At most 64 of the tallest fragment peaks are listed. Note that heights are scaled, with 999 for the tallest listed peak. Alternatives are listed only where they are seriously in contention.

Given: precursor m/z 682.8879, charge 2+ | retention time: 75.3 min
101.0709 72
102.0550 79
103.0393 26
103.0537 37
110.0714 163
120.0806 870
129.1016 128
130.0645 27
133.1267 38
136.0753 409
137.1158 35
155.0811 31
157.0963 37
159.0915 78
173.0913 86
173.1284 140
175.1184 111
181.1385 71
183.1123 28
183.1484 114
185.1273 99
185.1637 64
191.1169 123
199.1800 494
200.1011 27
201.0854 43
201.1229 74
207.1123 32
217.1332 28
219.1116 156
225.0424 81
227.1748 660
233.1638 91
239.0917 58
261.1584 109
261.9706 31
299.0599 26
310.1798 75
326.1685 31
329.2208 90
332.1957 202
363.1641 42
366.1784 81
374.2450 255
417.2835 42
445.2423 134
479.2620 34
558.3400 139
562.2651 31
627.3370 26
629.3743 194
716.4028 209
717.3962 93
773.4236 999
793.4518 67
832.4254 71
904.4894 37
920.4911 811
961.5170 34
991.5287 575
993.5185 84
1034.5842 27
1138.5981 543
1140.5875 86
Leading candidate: ILFAFGSALAQAR, 99%
Calculated mass: 1363.7612 Da | Error: +0.0 ppm | Protein: Large ribosomal subunit protein mL37 (MRPL37, Q9BZE1) | Position in protein: 314-326
Annotation:
175.1184: y1
558.3400: y5
629.3743: y6
716.4028: y7
773.4236: y8
920.4911: y9
991.5287: y10
1138.5981: y11
227.1748: b2
374.2450: b3
199.1800: a2
185.1273: internal AL
191.1169: internal FA-CO
200.1011: internal AQ
219.1116: internal FA
233.1638: internal LF-CO
261.1584: internal LF
332.1957: internal LFA
363.1641: internal AFGS
366.1784: internal FAF
479.2620: internal LFAF
101.0709: Q immonium
120.0806: F immonium

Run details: The analysed material came from Homo sapiens. The sample: extract: diGly (K-epsilon-GG) ubiquitin remnant enrichment; method: triplex SILAC (light/medium/heavy), basic reversed-phase fractionation, Q Exactive; silac mix: light lenalidomide 1 uM, medium lenalidomide 0.1 uM, heavy DMSO; fraction: 8. The spectra were recorded with HCD fragmentation.